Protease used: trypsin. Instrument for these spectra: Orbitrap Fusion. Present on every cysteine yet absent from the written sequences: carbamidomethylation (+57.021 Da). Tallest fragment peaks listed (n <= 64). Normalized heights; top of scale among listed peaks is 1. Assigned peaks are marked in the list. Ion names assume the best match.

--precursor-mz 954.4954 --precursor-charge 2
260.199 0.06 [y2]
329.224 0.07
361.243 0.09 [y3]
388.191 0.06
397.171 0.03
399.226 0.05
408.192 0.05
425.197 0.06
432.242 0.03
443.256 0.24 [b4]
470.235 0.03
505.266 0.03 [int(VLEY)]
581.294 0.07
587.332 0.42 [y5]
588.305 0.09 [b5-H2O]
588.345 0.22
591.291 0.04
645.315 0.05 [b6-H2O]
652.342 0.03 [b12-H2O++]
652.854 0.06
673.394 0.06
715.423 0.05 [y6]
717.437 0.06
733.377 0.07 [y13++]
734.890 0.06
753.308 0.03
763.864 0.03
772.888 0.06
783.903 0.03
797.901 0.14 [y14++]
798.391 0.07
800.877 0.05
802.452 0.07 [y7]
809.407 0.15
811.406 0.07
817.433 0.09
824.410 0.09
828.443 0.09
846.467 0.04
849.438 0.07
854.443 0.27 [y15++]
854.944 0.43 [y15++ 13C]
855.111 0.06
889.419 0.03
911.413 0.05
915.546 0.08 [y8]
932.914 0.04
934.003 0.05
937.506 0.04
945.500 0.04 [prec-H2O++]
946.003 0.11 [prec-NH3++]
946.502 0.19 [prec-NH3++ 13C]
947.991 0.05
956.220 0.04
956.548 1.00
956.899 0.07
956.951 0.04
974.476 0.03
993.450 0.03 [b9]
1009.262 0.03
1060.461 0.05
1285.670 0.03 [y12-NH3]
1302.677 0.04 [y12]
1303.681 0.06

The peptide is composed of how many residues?
17 residues.

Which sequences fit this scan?
TVLEYGSNELSKPETLK
Est. probability: 99%

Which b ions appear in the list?
b4 and b9.

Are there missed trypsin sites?
Count: 0.